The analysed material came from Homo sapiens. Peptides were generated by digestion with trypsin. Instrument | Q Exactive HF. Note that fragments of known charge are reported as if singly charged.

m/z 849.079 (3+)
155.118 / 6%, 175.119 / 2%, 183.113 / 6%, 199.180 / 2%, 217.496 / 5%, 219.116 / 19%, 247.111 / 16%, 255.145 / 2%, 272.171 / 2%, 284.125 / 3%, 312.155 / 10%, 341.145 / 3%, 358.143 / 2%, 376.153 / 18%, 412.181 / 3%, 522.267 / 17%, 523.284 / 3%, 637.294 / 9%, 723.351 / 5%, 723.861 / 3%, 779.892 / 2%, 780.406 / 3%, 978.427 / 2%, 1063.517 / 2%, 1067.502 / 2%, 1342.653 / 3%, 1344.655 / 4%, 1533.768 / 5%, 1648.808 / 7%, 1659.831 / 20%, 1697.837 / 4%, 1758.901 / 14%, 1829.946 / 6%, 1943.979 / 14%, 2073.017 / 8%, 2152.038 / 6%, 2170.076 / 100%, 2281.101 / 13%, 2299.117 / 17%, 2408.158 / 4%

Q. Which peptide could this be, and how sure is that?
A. {"M(+15.99)VEPENAVTITPLRPEDDYSPR": "99%"}

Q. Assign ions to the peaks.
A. 175.119 (y1+) | 272.171 (y2+) | 522.267 (y4+) | 637.294 (y5+) | 1344.655 (y11+) | 723.351 (y12++) | 779.892 (y13++) | 1659.831 (y14+) | 1758.901 (y15+) | 1829.946 (y16+) | 1943.979 (y17+) | 2073.017 (y18+) | 2170.076 (y19+) | 2299.117 (y20+) | 247.111 (b2+) | 376.153 (b3+) | 255.145 (y2-NH3+) | 2281.101 (y20-H2O+) | 183.113 (b2-CH4SO+) | 312.155 (b3-CH4SO+) | 358.143 (b3-H2O+) | 219.116 (a2+) | 341.145 (int PEN) | 412.181 (int PENA)

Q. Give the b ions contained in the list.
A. b2 and b3.

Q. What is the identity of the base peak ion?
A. For m/z 2170.076, the assignment is y19+: the last 19 residues (PENAVTITPLRPEDDYSPR), charge 1+.